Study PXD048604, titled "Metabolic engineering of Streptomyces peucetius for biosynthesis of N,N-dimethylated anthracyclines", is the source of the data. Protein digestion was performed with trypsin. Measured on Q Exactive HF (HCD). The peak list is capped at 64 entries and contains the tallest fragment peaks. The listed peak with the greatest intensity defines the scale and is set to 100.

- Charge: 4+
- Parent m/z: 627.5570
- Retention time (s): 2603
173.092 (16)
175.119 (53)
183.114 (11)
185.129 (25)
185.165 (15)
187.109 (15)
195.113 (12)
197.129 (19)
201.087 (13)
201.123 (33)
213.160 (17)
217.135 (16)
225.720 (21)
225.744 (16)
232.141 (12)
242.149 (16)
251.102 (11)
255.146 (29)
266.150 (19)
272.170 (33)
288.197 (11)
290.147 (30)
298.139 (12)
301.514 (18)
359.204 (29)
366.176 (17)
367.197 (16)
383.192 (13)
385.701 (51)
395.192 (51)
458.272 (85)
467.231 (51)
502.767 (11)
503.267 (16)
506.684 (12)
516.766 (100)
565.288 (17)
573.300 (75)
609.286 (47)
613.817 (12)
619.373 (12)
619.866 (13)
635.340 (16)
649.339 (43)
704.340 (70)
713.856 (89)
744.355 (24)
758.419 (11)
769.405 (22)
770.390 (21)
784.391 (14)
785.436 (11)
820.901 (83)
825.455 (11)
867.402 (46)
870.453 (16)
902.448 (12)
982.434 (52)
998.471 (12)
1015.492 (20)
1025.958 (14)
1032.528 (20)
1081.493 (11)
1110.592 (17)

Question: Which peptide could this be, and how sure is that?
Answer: RRGGEVDYVPPAEVDYMDVSPR
P(correct): 0.99

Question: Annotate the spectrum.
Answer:
  175.119 y1
  272.170 y2
  359.204 y3
  458.272 y4
  573.300 y5
  704.340 y6
  867.402 y7
  982.434 y8
  1081.493 y9
  770.390 b7
  385.701 b7²⁺
  467.231 b8²⁺
  1032.528 b9
  516.766 b9²⁺
  565.288 b10²⁺
  613.817 b11²⁺
  649.339 b12²⁺
  713.856 b13²⁺
  820.901 b15²⁺
  902.448 b16²⁺
  255.146 y2-NH3
  1015.492 b9-NH3
  173.092 int AE-CO
  187.109 int VS
  195.113 int PP
  197.129 int VP
  201.087 int AE
  266.150 int PPA
  298.139 int PAE
  395.192 int PPAE
  609.286 int PPAEVD

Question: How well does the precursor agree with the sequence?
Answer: We calculate m/z 627.5550, so the error is +3.1 ppm.